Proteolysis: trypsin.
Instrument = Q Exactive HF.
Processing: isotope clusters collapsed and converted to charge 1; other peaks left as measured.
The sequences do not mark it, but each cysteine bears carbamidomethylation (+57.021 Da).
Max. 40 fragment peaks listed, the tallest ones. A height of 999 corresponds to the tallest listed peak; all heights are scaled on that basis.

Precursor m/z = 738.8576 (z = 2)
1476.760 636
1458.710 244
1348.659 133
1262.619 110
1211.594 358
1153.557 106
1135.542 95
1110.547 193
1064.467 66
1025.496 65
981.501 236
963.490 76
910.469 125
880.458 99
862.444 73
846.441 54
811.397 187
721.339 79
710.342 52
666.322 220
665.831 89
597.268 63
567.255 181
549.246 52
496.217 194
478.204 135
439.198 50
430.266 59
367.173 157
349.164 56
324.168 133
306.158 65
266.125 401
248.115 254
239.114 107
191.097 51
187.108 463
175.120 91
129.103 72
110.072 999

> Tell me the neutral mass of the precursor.
1475.701 Da. Working: subtract the proton mass 1.00728 from the m/z, then multiply by 2.

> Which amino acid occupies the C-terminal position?
Alanine (A).

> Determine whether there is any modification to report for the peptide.
No, none.

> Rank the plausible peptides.
GAHTEAVTLTGDHPA - 0.99

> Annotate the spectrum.
187.108 (y2), 324.168 (y3), 439.198 (y4), 597.268 (y6), 811.397 (y8), 910.469 (y9), 1110.547 (y11), 1211.594 (y12), 1348.659 (y13), 266.125 (b3), 367.173 (b4), 496.217 (b5), 567.255 (b6), 666.322 (b7), 880.458 (b9), 981.501 (b10), 1153.557 (b12), 306.158 (y3-H2O), 665.831 (y13-H2O++), 248.115 (b3-H2O), 349.164 (b4-H2O), 478.204 (b5-H2O), 549.246 (b6-H2O), 862.444 (b9-H2O), 963.490 (b10-H2O), 1135.542 (b12-H2O), 239.114 (int HT), 110.072 (Imm-H)

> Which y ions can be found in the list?
y2, y3, y4, y6, y8, y9, y11, y12 and y13.

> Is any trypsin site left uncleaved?
It has none.